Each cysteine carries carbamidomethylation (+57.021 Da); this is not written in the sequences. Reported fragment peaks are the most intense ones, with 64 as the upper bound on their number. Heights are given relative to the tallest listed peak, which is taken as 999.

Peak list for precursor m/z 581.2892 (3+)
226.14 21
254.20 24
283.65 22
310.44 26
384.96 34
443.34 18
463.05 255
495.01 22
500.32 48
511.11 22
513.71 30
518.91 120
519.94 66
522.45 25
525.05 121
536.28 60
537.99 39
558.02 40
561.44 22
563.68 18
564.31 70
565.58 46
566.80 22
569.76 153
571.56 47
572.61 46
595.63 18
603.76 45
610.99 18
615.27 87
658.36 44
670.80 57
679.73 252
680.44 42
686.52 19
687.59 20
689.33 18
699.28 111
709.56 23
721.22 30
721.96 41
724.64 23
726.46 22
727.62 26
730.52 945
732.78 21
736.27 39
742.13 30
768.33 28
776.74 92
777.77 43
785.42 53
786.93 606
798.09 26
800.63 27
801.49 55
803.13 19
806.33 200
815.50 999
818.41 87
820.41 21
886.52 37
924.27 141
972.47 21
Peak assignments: {"536.28": "y4", "699.28": "y5", "924.27": "y7", "463.05": "y7^2", "785.42": "y13^2", "818.41": "b8", "254.20": "b3-18", "776.74": "y13-18^2 or y13-17^2"}
Top hit: TAVGNFNNPQYFELK (confidence 99%)
PTMs: none; Elemental formula: C80H116N20O24; Calculated monoisotopic mass: 1740.8471 Da; Precursor error: -0.8 ppm; Explained intensity: 14%; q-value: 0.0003; Protein: Copper amine oxidase-like N-terminal domain-containing protein (CLNEO_01590, A0A136WHZ4); Protein positions: 239-253; Observed mass: 1740.846 Da; Order not fixed by the main ion series: T1-A2, V3-N8, P9-Q10, F12-K15

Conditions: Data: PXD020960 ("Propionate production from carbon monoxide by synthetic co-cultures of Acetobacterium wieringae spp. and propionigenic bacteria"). Species in the dataset: Acetobacterium wieringae and Anaerotignum neopropionicum DSM 3847. The sample: strain: Acetobacterium wieringae strain JM + Anaerotignum neopropionicum DSM 3847; material: cell pellet; treatment: carbon monoxide with 20 mM acetate; medium: basal medium with 1 mM formate, 0.1 g/L yeast extract, 20 mM acetate, CO/N2/CO2 (50:30:20) headspace; time: day 4; extract: SDS lysate, in-gel trypsin digest; fraction: gel slice 1. The digestion used trypsin. Instrument used: LTQ Orbitrap. Fragmentation used: CID. Fragments were measured at unit resolution, so match them within 0.5 m/z.